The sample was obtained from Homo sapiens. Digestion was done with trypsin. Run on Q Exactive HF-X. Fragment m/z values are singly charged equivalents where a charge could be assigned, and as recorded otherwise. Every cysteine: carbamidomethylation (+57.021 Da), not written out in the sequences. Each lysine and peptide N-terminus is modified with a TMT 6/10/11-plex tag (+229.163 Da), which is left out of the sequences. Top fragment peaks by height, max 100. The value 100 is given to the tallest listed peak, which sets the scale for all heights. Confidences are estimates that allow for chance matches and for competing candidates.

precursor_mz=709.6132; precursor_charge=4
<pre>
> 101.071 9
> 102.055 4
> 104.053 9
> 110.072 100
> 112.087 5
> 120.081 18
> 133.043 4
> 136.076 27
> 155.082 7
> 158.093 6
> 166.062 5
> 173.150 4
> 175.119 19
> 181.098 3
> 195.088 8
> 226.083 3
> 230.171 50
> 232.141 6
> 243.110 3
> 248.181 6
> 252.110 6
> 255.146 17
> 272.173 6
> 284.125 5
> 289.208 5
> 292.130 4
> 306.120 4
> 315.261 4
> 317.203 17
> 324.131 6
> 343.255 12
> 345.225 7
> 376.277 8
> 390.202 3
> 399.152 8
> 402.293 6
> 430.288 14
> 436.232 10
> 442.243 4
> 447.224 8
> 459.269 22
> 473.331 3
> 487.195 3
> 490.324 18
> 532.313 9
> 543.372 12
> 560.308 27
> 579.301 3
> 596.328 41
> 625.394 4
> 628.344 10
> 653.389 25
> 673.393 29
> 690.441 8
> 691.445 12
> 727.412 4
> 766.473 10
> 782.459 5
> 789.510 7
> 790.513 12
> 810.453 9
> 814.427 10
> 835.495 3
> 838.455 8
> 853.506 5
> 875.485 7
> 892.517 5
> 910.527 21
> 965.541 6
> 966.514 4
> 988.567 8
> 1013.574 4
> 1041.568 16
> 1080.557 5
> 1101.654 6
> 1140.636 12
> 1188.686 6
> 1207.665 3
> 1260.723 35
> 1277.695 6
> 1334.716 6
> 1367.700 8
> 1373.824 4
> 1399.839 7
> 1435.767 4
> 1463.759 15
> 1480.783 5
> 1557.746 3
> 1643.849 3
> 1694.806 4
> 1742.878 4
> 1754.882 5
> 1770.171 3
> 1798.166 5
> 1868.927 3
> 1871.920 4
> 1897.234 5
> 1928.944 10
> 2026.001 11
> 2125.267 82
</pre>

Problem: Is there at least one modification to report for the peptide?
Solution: No reportable modification.

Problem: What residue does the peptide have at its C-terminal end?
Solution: It is arginine (R).

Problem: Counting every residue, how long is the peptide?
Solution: 20 residues long.

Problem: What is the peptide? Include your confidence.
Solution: CGILHPGEDFLCLEGKDFNR (0.99)

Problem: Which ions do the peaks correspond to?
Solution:
ion	m/z
y1	175.119
y3	436.232
y6	965.541
y8	1207.665
y9	1367.700
y10	1480.783
y11++	814.427
y12	1742.878
y13	1871.920
y14	1928.944
y15	2026.001
b1	390.202
b2	447.224
b3	560.308
b4	673.393
b5	810.453
y1-NH3	158.093
y10-NH3	1463.759
a3	532.313
a5	782.459
int(PGE)	284.125
int(PGED)	399.152
imm E	102.055
imm H	110.072
imm R-NH3	112.087
imm F	120.081
imm C(cam)	133.043
tag ion	230.171
Probable co-eluting peptide: LFYLSGMVHGEYQNQEIHNLGR, 4+, precursor 709.36. Ions: y2 232.141, y3 345.225, y4 459.269, b2 490.324, y5 596.328, b3 653.389, b4 766.473, y7 838.455, b5 853.506, b6 910.527, y8 966.514, b7 1041.568, y9 1080.557, b8 1140.636, b9 1277.695, b10 1334.716, y13 1557.746, y14 1694.806, b13 1754.882, b14 1868.927